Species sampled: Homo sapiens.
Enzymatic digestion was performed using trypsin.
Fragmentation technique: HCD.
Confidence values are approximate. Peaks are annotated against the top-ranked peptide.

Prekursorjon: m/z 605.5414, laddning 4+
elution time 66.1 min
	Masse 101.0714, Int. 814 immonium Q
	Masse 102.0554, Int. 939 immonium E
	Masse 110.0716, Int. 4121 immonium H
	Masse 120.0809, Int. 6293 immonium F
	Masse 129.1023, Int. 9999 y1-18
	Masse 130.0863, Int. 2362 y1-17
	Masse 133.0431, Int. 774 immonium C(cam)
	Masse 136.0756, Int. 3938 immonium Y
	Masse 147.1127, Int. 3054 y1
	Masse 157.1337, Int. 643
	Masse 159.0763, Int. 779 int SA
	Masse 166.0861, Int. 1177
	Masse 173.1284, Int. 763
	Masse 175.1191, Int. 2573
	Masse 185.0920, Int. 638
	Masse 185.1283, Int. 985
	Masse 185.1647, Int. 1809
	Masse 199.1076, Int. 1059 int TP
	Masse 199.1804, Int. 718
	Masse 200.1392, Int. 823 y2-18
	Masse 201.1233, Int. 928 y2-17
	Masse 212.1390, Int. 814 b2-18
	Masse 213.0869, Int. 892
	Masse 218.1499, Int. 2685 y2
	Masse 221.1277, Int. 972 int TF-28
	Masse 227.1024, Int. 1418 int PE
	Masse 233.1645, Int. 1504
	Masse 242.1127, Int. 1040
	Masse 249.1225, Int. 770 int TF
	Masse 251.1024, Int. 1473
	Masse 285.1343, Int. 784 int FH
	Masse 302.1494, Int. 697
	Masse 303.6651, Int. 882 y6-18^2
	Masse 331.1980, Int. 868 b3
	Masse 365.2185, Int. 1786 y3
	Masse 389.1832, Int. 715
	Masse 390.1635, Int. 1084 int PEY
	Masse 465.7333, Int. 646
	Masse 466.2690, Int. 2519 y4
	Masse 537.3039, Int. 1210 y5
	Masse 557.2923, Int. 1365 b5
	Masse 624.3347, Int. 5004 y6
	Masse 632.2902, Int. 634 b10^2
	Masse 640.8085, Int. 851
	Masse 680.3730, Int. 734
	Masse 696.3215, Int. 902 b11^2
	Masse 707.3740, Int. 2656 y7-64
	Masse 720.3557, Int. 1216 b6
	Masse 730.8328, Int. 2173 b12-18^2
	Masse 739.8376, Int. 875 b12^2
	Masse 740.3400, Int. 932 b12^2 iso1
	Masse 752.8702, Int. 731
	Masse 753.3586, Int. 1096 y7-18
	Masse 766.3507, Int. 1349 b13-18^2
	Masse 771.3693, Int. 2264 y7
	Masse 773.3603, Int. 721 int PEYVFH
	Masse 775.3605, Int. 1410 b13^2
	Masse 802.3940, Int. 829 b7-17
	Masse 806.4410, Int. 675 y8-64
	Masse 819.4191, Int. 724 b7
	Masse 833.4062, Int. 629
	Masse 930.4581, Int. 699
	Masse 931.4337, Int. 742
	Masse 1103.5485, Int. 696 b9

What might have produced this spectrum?
1) KTTPEYVFHC[Carbamidomethyl]QSAVM[Oxidation]SATFAK | confident, 99%

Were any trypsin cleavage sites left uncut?
The count is 1, after K1.